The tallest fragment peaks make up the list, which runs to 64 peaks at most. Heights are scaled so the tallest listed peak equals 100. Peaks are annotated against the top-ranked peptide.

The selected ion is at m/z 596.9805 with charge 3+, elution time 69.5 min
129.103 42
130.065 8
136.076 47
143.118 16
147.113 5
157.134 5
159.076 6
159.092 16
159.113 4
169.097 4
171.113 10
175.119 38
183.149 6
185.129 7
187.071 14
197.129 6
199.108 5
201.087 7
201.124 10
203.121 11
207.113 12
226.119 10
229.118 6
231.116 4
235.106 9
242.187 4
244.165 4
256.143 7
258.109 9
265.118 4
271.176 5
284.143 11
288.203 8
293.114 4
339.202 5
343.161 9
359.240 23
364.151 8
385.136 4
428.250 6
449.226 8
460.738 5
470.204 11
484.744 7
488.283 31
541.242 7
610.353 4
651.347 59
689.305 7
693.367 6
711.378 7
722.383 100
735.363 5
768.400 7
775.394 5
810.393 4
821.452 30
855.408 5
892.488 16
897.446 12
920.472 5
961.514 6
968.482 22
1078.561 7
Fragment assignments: 175.119 y1, 288.203 y2, 359.240 y3, 488.283 y4, 651.347 y5, 722.383 y6, 821.452 y7, 892.488 y8, 1078.561 y10, 242.187 b2, 428.250 b4, 711.378 b6, 768.400 b7, 897.446 b8, 449.226 b8++, 968.482 b9, 484.744 b9++, 271.176 y2-NH3, 339.202 b3-H2O, 693.367 b6-H2O, 143.118 int AV-CO, 157.134 int AL-CO, 159.076 int DA-CO, 169.097 int AP, 171.113 int AV, 185.129 int AL, 187.071 int DA, 201.087 int EA, 207.113 int AY-CO, 235.106 int AY, 258.109 int GEA, 265.118 int YE-CO, 293.114 int YE, 364.151 int AYE, 470.204 int DAPW, 541.242 int PWGEA, 136.076 imm. Y, 159.092 imm. W
Call: LKDAPWGEAVAYEALR [firm, 99%]
Calculated mass: 1787.9206 Da | Error: -0.5 ppm | Cleavages seen: 12 of 15 | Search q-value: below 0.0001 | Organism: Myxococcus xanthus | Measured neutral mass: 1787.920 Da

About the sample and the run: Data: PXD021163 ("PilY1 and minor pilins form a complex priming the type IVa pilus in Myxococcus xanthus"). The sample was prepared from Myxococcus xanthus DK 1622. The digesting enzyme was trypsin. Mass spectrometer used: Q Exactive.